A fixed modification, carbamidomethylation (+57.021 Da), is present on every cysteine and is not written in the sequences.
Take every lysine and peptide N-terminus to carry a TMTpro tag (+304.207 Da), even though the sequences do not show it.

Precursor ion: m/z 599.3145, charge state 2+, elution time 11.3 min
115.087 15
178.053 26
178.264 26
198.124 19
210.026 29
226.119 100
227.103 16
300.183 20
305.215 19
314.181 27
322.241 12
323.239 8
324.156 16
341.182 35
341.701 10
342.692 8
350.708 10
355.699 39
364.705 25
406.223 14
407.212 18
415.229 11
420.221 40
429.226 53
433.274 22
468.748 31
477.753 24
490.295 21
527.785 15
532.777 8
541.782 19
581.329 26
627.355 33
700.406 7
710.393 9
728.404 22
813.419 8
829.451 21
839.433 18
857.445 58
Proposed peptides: {"QGHTEPQP": 0.99}
Chemical formula: C45[13C]7H81N13[15N]2O17
Calculated mass: 1196.6110 Da
Precursor mass error: +2.8 ppm
Explained intensity: 68%
Bonds covered: 7 of 7
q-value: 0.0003
Source protein: Cytosolic acyl coenzyme A thioester hydrolase (Acot7, Q91V12)
Organism: Mus musculus
Neutral mass: 1196.614 Da
Order not fixed by the main ion series: none
Annotation: 341.182 y_3 | 433.274 b_1 | 490.295 b_2 | 627.355 b_3 | 728.404 b_4 | 364.705 b_4++ | 857.445 b_5 | 429.226 b_5++ | 477.753 b_6++ | 541.782 b_7++ | 226.119 y_2-H2O | 227.103 y_2-NH3 | 324.156 y_3-NH3 | 710.393 b_4-H2O | 355.699 b_4-H2O++ | 839.433 b_5-H2O | 420.221 b_5-H2O++ | 468.748 b_6-H2O++ | 532.777 b_7-H2O++ | 700.406 a_4 | 829.451 a_5 | 305.215 whole tag

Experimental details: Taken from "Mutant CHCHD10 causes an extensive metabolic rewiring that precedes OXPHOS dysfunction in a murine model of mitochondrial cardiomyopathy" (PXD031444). The sample is from Mus musculus. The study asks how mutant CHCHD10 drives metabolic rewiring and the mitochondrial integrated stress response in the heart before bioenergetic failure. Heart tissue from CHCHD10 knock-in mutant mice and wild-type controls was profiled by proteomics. Enzyme: trypsin. Note that the data were acquired on Orbitrap Fusion Lumos with HCD fragmentation.